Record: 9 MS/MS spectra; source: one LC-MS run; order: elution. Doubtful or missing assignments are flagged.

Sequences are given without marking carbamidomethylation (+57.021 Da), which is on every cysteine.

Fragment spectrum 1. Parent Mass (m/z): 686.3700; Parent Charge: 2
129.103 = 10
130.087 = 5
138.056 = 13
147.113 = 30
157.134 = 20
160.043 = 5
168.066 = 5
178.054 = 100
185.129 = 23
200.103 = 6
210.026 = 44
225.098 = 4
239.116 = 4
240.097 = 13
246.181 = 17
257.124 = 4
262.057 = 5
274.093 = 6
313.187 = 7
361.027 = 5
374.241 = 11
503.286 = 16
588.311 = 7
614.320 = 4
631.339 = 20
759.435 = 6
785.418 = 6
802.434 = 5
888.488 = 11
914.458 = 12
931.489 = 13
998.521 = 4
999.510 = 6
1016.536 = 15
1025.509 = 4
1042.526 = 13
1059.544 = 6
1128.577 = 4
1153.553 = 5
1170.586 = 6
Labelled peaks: 147.11: y1 +K | 246.18: y2 +V | 374.24: y3 +Q | 503.29: y4 +E | 631.34: y5 +Q | 802.43: y6 +K[+43.0058] | 931.49: y7 +E | 1059.54: y8 +Q | 185.13: b2 +LA | 313.19: b3 +Q | 129.10: y1-H2O | 130.09: y1-NH3 | 614.32: y5-NH3 | 785.42: y6-NH3 | 914.46: y7-NH3 | 1042.53: y8-NH3 | 1170.59: y9-NH3 | 157.13: a2 | 200.10: int(AQ) | 257.12: int(QQ)
Hits:
  LAQQEK[+43.0058]QEQVK, leaning, 75%
  [+43.0058]-LAQQEKQEQVK, doubtful, 25%
The peaks do not settle the modification site.
Protein match: MICOS complex subunit MIC60 (IMMT, Q16891)
Taxon: Homo sapiens

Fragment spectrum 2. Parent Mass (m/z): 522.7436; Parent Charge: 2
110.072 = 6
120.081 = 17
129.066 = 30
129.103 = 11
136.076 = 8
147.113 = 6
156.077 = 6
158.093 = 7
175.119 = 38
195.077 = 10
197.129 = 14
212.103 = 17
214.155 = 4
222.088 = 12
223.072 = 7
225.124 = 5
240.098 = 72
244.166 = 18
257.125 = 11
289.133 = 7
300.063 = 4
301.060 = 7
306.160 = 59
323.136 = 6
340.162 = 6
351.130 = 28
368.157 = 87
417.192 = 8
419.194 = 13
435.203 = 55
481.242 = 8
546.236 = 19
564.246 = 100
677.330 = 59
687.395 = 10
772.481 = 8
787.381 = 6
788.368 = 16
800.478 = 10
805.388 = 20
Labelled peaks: 175.12: y1 +R | 306.16: y2 +M | 435.20: y3 +E | 564.25: y4 +E | 677.33: y5 +L | 805.39: y6 +Q | 240.10: b2 +[-17.0265]-QQ | 368.16: b3 +Q | 481.24: b4 +L | 158.09: y1-NH3 | 289.13: y2-NH3 | 417.19: y3-H2O | 546.24: y4-H2O | 787.38: y6-H2O | 788.37: y6-NH3 | 222.09: b2-H2O | 223.07: b2-NH3 | 351.13: b3-NH3 | 212.10: a2 | 340.16: a3 | 257.13: int(QQ)
Hits:
  [-17.0265]-QQQLEEMR, confident, 99%
PTMs: cyclisation to pyroglutamate on the N-terminus
Precursor error: +2.0 ppm
Protein match: Afadin (AFDN, P55196)
Taxon: Homo sapiens
Stretches of unproven order: Q1-Q2

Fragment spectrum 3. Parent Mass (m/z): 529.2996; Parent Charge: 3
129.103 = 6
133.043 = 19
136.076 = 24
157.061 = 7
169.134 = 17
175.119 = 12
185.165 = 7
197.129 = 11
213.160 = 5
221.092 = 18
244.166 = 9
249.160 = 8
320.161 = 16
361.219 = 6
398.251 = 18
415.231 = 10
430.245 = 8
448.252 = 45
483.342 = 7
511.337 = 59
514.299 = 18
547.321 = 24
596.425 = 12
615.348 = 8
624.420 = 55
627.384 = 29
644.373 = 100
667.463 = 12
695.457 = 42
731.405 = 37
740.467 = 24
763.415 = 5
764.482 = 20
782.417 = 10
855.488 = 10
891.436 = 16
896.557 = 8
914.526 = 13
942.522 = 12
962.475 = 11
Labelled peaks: 175.12: y1 +R | 361.22: y3 +SV | 448.25: y4 +S | 547.32: y5 +V | 644.37: y6 +P | 731.41: y7 +S | 891.44: y8 +C | 962.48: y9 +A | 398.25: b3 +RQI | 511.34: b4 +L | 624.42: b5 +I | 695.46: b6 +A | 855.49: b7 +C | 942.52: b8 +S | 430.25: y4-H2O | 483.34: a4 | 596.43: a5 | 667.46: a6 | 914.53: a8 | 169.13: int(PV-CO) | 197.13: int(PV) | 133.04: imm(C(cam))
Hits:
  RQILIACSPVSSVR, confident, 99%
PTMs: only the fixed ones
Precursor error: -0.0 ppm
Protein match: Deoxynucleotidyltransferase terminal-interacting protein 2 (DNTTIP2, Q5QJE6)
Taxon: Homo sapiens
Stretches of unproven order: R1-I3, S12-V13

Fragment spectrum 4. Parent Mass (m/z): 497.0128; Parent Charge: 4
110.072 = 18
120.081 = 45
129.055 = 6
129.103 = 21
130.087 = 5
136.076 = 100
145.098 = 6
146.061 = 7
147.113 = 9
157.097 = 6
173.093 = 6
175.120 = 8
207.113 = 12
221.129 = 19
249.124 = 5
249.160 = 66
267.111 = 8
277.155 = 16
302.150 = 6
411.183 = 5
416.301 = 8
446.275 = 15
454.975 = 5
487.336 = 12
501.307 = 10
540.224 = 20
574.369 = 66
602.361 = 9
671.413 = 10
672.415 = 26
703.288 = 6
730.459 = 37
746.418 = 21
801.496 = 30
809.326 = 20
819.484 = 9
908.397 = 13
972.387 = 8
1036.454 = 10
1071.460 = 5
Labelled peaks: 147.11: y1 +K | 416.30: y3 +IR | 487.34: y4 +A | 574.37: y5 +S | 730.46: y7 +GV | 801.50: y8 +A | 277.16: b2 +LY | 129.10: y1-H2O | 130.09: y1-NH3 | 249.16: a2 | 157.10: int(GV) | 267.11: int(HE) | 411.18: int(AAMH) | 110.07: imm(H) | 136.08: imm(Y)
Hits:
  LYAAMHEPDGVAGVSAIRK, fairly confident, 90%
PTMs: none
Precursor error: +1.0 ppm
Protein match: Serine/threonine-protein kinase ATR (ATR, Q13535)
Taxon: Homo sapiens
Stretches of unproven order: L1-Y2, A3-V11, G13-V14, I17-R18

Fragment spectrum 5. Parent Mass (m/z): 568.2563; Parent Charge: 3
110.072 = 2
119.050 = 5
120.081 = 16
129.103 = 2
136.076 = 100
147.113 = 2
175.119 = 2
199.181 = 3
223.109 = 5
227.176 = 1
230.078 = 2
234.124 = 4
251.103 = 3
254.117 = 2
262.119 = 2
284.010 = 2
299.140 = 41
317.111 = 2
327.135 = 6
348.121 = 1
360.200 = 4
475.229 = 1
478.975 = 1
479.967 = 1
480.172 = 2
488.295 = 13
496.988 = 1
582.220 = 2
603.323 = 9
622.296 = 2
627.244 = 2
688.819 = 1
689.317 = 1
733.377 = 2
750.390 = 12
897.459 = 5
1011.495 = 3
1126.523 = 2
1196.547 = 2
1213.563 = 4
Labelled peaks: 147.11: y1 +K | 488.30: y4 +GQR | 603.32: y5 +D | 750.39: y6 +F | 897.46: y7 +F | 1011.50: y8 +N | 1126.52: y9 +D | 1213.56: y10 +S | 688.82: y11 2+ +Y | 327.14: b2 +YY | 129.10: y1-H2O | 1196.55: y10-NH3 | 299.14: a2 | 223.11: int(YS-CO) | 230.08: int(DN) | 234.12: int(NF-CO) | 251.10: int(YS) | 262.12: int(NF) | 317.11: int(SDN) | 480.17: int(YSDN) | 120.08: imm(F) | 136.08: imm(Y) | 689.32: y11 2+ M+1
Hits:
  YYYSDNFFDGQRK, confident, 99%
PTMs: none
Precursor error: +2.8 ppm
Protein match: Protein salvador homolog 1 (SAV1, Q9H4B6)
Taxon: Homo sapiens
Stretches of unproven order: G10-R12

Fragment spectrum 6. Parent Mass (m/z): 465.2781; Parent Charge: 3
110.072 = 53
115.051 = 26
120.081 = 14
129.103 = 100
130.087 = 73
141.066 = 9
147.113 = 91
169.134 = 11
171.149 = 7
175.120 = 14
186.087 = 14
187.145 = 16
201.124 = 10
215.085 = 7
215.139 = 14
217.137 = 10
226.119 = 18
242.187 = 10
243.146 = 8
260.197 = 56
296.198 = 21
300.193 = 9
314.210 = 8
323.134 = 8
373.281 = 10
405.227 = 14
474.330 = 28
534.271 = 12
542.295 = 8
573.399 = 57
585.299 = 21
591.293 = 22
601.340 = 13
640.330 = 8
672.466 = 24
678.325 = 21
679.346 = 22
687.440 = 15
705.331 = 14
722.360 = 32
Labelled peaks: 147.11: y1 +K | 260.20: y2 +I | 373.28: y3 +I | 187.15: y3 2+ | 474.33: y4 +T | 573.40: y5 +V | 672.47: y6 +V | 115.05: b1 +[+43.0058]-A | 585.30: b5 | 722.36: b6 +H | 129.10: y1-H2O | 130.09: y1-NH3 | 242.19: y2-H2O | 705.33: b6-NH3 | 201.12: int(VT) | 215.14: int(TI) | 243.15: int(NK) | 296.20: int(VTI-H2O) | 300.19: int(VVT) | 314.21: int(VTI) | 110.07: imm(H)
Hits:
  [+43.0058]-ANKLDHVVTIIK, confident, 99%
PTMs: carbamylation on the N-terminus
Precursor error: +2.6 ppm
Protein match: Protein arginine N-methyltransferase 1 (PRMT1, Q99873)
Taxon: Homo sapiens
Stretches of unproven order: N2-D5

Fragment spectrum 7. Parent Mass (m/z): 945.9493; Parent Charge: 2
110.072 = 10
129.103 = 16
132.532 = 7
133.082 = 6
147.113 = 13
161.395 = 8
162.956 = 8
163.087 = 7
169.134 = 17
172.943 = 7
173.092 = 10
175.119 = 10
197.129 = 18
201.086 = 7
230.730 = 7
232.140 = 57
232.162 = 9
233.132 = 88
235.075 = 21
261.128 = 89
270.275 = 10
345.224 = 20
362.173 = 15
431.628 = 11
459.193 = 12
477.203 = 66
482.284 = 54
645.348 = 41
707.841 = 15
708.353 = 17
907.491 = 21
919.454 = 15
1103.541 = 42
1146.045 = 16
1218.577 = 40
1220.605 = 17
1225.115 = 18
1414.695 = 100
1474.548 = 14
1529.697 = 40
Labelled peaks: 175.12: y1 +R | 232.14: y2 +G | 345.22: y3 +L | 482.28: y4 +H | 645.35: y5 +Y | 1103.54: y9 | 1218.58: y10 +D | 1414.70: y12 +PV | 707.84: y12 2+ | 1529.70: y13 +D | 261.13: b2 +M[+15.9949]L | 362.17: b3 +T | 477.20: b4 +D | 197.13: b2-CH4SO | 459.19: b4-H2O | 233.13: a2 | 110.07: imm(H)
Hits:
  M[+15.9949]LTDPVDQCVAYHLGR, confident, 99%
PTMs: oxidation on M1
Precursor error: +4.0 ppm
Protein match: Cyanocobalamin reductase / alkylcobalamin dealkylase (MMACHC, Q9Y4U1)
Taxon: Homo sapiens
Stretches of unproven order: M1-L2, P5-V6, Q8-A11

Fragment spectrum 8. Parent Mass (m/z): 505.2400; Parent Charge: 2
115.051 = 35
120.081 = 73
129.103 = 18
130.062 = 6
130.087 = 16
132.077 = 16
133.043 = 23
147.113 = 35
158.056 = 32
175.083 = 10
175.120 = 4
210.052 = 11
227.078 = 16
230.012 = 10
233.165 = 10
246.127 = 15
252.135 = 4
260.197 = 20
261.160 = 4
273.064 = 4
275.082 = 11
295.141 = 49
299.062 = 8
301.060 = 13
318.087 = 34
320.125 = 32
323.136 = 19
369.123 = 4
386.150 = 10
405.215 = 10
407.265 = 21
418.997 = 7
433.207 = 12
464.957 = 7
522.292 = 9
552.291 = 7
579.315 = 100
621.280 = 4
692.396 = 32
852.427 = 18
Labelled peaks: 147.11: y1 +K | 260.20: y2 +L | 407.27: y3 +F | 522.29: y4 +D | 579.32: y5 +G | 692.40: y6 +I | 852.43: y7 +C | 158.06: b1 +[+43.0058]-N | 318.09: b2 +C | 129.10: y1-H2O | 130.09: y1-NH3 | 301.06: b2-NH3 | 130.06: a1 | 233.17: int(FL-CO) | 261.16: int(FL) | 320.13: int(GDF) | 433.21: int(IGDF) | 120.08: imm(F) | 133.04: imm(C(cam))
Hits:
  [+43.0058]-NCIGDFLK, fairly confident, 90%
PTMs: carbamylation on the N-terminus
Precursor error: -4.4 ppm
Protein match: Cullin-associated NEDD8-dissociated protein 1 (CAND1, Q86VP6)
Taxon: Homo sapiens
Stretches of unproven order: none

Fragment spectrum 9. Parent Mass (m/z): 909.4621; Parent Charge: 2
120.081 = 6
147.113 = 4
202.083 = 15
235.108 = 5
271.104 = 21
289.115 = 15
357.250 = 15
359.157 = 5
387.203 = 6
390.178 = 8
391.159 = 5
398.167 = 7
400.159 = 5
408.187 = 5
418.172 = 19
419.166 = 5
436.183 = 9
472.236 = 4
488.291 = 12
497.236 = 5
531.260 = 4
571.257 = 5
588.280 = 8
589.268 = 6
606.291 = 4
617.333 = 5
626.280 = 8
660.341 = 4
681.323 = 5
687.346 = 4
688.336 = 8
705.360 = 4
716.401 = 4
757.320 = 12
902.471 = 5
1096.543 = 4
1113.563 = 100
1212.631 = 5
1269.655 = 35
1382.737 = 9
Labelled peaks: 147.11: y1 +K | 357.25: y3 +PL | 488.29: y4 +M | 617.33: y5 +E | 716.40: y6 +V | 902.47: y8 +GE | 1113.56: y10 +PN | 1212.63: y11 +V | 1269.66: y12 +G | 1382.74: y13 +I | 202.08: b2 +SN | 289.12: b3 +S | 436.18: b4 +F | 606.29: b6 +IG | 705.36: b7 +V | 1096.54: y10-NH3 | 271.10: b3-H2O | 418.17: b4-H2O | 531.26: b5-H2O | 588.28: b6-H2O | 589.27: b6-NH3 | 687.35: b7-H2O | 688.34: b7-NH3 | 408.19: a4 | 235.11: int(SF) | 398.17: int(PNGE) | 497.24: int(PNGEV) | 626.28: int(PNGEVE) | 120.08: imm(F)
Hits:
  SNSFIGVPNGEVEMPLK, confident, 99%
PTMs: none
Precursor error: +3.7 ppm
Protein match: Tudor domain-containing protein 3 (TDRD3, Q9H7E2)
Taxon: Homo sapiens
Stretches of unproven order: S1-N2, P8-N9, G10-E11, P15-L16

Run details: In terms of species, the sample is from Homo sapiens. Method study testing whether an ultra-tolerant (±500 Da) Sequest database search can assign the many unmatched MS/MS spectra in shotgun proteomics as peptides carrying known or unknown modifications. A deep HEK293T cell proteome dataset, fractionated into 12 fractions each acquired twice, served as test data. Experimental condition: strain: HEK293T; material: cells; method: Q Exactive, data-dependent MS/MS. Proteolysis: trypsin. Peptide fragmentation: HCD.